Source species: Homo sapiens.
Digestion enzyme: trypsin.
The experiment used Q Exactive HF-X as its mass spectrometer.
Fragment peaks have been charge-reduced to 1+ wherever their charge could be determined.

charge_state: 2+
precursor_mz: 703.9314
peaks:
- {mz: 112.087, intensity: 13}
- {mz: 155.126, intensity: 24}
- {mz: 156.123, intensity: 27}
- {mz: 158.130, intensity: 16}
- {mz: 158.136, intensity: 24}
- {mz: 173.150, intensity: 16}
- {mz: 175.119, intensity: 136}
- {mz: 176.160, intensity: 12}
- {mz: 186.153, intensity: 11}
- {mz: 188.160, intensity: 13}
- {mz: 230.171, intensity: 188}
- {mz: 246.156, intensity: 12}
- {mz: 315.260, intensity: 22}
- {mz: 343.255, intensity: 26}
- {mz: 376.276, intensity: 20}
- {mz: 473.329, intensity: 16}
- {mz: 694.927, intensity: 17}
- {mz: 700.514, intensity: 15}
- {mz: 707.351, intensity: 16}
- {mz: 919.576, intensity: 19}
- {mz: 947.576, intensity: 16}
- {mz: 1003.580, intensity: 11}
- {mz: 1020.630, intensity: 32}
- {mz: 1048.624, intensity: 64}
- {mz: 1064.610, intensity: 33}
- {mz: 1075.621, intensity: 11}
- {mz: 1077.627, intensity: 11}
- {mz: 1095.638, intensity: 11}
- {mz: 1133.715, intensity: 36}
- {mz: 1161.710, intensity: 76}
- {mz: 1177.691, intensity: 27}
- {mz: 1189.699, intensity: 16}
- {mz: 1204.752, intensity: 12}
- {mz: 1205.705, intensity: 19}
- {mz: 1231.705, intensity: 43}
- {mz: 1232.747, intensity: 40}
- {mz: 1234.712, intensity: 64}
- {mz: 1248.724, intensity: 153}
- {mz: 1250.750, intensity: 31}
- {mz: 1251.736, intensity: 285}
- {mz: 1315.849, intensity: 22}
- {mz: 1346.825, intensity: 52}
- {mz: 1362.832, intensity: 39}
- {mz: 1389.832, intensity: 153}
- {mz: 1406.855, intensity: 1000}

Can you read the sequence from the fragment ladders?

The neutral mass is 1405.848 Da for the 2+ precursor at m/z 703.9314.

y series, read from the C-terminus, starting from water plus a proton (19.018):
y1 175.119: +156.101 = R
y2 246.156: +71.037 = A
y ion 707.351: +461.195 = unidentified residues
y ion 1064.610: +357.259 = K(+229.16)
Remaining mass between the last y ion and MH+: 342.25 = L/I with the terminal +229.16

Reading the b ions from the N-terminus, with a proton (1.007) as the start:
b1 343.255: +342.248 = L/I with the terminal +229.16
b2 700.514: +357.259 = K(+229.16)
b4 947.576: +247.062 = a mass that would fit C(+57.02) + S
b5 1048.624: +101.048 = T
b6 1161.710: +113.086 = L/I
b7 1232.747: +71.037 = A
Last b ion to MH+ minus water: 156.10 = R

Together the steps give [+229.1629]-LK[+229.1629]{247.062}TLAR, with each open stretch written as its mass. Mass does not tell L from I, so L stands for either.

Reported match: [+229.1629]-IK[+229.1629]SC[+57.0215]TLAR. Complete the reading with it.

The gap of 247.062 is SC[+57.0215], calculated 247.063.
Peptide mass: 1405.848 Da (calculated).

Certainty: 99%
Ions assigned: 1406.855 -> precursor; 230.171 -> tag ion; 175.119 -> y1; 1161.710 -> b6; 1048.624 -> b5; 1232.747 -> b7; 1133.715 -> a6; 1064.610 -> y7; 1020.630 -> a5; 343.255 -> b1; 315.260 -> a1; 919.576 -> a4; 694.927 -> precursor-H2O^2; 947.576 -> b4; 707.351 -> y6; 700.514 -> b2; 112.087 -> imm(R-NH3); 1204.752 -> a7; 246.156 -> y2